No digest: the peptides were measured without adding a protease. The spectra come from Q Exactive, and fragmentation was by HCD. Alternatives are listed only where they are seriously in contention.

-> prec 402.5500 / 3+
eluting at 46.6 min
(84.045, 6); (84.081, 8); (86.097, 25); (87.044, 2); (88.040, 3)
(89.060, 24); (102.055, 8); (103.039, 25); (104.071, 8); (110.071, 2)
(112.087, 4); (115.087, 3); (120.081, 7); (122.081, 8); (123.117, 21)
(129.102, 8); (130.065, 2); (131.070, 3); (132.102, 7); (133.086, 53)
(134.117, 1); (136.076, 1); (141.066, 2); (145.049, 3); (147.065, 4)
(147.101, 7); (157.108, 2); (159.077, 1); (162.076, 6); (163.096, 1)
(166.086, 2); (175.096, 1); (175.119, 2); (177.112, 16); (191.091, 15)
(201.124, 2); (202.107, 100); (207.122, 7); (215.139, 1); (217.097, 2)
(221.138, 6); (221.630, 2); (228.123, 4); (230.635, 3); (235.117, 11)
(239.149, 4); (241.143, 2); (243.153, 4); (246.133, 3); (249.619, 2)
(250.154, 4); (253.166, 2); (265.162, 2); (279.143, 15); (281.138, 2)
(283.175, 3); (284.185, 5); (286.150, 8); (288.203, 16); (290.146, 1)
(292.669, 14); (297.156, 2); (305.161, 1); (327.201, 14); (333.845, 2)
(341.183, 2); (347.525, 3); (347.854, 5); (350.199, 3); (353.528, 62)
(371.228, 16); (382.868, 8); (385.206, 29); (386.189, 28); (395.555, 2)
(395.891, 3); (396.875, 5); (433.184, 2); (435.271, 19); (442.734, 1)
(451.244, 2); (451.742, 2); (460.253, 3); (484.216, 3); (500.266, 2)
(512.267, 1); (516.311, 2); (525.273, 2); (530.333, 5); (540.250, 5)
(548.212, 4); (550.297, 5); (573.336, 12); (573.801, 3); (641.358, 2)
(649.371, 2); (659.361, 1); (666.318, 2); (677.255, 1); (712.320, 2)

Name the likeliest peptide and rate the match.
RERDVDLRF (99%)

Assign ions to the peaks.
ion	m/z
b6++	386.189
Imm-L/I	86.097
y3	435.271
b4++	279.143
b2	286.150
Imm-E	102.055
Imm-F	120.081
Imm-E-H2O	84.045
y4	550.297
b4-NH3	540.250
precursor-NH3+++	396.875
Imm-R-NH3	112.087
Imm-D	88.040
y1	166.086
y5	649.371
y7-H2O++	451.742
y8++	525.273
b3++	221.630
b8-NH3++	512.267
b7++	442.734
y2-NH3	305.161